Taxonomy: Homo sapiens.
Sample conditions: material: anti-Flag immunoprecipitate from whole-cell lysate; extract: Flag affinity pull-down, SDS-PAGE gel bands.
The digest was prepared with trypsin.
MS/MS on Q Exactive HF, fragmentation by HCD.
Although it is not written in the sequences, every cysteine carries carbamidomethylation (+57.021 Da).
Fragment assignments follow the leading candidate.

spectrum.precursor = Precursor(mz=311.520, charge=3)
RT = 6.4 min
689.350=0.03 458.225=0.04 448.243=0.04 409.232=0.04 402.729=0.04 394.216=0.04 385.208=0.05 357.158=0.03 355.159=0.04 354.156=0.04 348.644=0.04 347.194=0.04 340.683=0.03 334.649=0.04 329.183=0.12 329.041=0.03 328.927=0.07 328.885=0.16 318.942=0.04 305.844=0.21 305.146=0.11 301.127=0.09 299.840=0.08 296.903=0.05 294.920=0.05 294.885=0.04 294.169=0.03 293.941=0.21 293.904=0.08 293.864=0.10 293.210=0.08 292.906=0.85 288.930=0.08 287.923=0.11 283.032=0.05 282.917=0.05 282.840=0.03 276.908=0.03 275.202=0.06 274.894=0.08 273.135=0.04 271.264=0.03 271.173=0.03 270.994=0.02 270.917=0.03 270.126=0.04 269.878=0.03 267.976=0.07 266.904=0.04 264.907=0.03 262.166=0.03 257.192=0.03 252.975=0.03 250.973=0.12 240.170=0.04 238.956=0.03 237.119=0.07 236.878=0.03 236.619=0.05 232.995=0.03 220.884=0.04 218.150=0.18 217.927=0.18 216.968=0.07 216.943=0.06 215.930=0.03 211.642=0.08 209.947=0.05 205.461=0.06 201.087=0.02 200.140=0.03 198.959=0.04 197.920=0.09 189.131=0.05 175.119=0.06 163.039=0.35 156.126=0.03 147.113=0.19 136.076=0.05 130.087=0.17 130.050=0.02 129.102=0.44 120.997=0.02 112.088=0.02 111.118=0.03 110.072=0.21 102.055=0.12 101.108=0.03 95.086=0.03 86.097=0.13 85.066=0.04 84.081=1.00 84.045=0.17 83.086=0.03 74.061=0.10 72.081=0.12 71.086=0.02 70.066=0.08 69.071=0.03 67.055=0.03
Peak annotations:
147.113  y1
74.061  y1++
218.150  y2
347.194  y3
448.243  y4
402.729  y7++
129.102  b2++
130.087  y1-NH3
200.140  y2-H2O
329.183  y3-H2O
394.216  y7-NH3++
240.170  b2-NH3
385.208  b7-NH3++
101.108  a1
305.844  parent-NH3+++
72.081  imm(V)
84.045  imm(E-H2O)
84.081  imm(K-NH3)
102.055  imm(E)
First choice: KKVETEAK
Reliability: near certain
Elemental formula: C40H73N11O14; Monoisotopic mass: 931.5338 Da; Matched intensity: 36%; Protein match: Structural maintenance of chromosomes protein 1A (SMC1A, Q14683); Protein positions: 413-420; Organism: Homo sapiens